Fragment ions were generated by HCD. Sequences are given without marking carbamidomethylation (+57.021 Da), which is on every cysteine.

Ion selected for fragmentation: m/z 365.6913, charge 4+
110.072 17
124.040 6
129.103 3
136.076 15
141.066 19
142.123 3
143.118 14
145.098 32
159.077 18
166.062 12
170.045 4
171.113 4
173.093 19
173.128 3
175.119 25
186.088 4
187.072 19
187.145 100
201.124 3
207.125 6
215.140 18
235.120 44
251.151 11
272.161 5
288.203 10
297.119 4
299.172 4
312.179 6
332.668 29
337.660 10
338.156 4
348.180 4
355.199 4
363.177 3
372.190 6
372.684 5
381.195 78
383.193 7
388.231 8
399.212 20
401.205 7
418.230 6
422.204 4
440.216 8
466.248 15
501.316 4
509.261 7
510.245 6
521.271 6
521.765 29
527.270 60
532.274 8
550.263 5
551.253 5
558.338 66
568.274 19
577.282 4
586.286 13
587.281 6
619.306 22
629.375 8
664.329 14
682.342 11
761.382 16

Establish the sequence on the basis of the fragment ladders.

With a charge of 4+, the precursor at m/z 365.6913 amounts to 1458.736 Da as a neutral molecule.

y-ion series, C-terminus onward, starting at 19.018 (water plus a proton):
y1 175.119: +156.101 = R
y2 312.179: +137.060 = H
y3 399.212: +87.033 = S
y4 527.270: +128.058 = Q
y5 664.329: +137.059 = H
y6 761.382: +97.053 = P
From the final y ion to the whole peptide (MH+): 698.36 = an open gap

b-ion ladder, read starting at the N-terminus, from a single proton (1.007):
b2 215.140: +214.133 = a mass that would fit L/I + T
b3 272.161: +57.021 = G
b4 401.205: +129.044 = E
b6 586.286: +185.081 = a mass that would fit A + N, or G + Q

Between the cleavages of b 586.286 and y 761.382, by the precursor mass: 113.08 = L/I

Putting the steps together: <gap 214.133>GE<gap 185.081>LPHQSHR. This is not a full sequence. Each L may be isoleucine.

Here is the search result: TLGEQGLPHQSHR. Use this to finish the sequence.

- TL: calculated 214.132, observed 214.133
- QG: calculated 185.080, observed 185.081
Its calculated mass is 1458.733 Da, and the precursor gives 1458.736.

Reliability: secure, 99%
Assigned peaks:
  110.07 imm. H
  143.12 internal-LG-CO
  159.08 internal-GE-CO
  171.11 internal-LG
  175.12 y(1)
  186.09 internal-QG
  187.07 internal-GE
  187.15 a(2)
  207.13 internal-PH-CO
  215.14 b(2)
  235.12 internal-PH
  272.16 b(3)
  299.17 internal-QGL
  312.18 y(2)
  332.67 y(5)²⁺
  363.18 internal-PHQ
  372.19 y(6)-H2O²⁺
  372.68 y(6)-NH3²⁺
  381.20 y(6)²⁺
  383.19 b(4)-H2O
  399.21 y(3)
  401.21 b(4)
  466.25 y(8)²⁺
  509.26 y(4)-H2O
  510.25 y(4)-NH3
  521.27 y(9)-H2O²⁺
  521.77 y(9)-NH3²⁺
  527.27 y(4)
  568.27 b(6)-H2O
  586.29 b(6)
  664.33 y(5)
  682.34 b(7)-NH3
  761.38 y(6)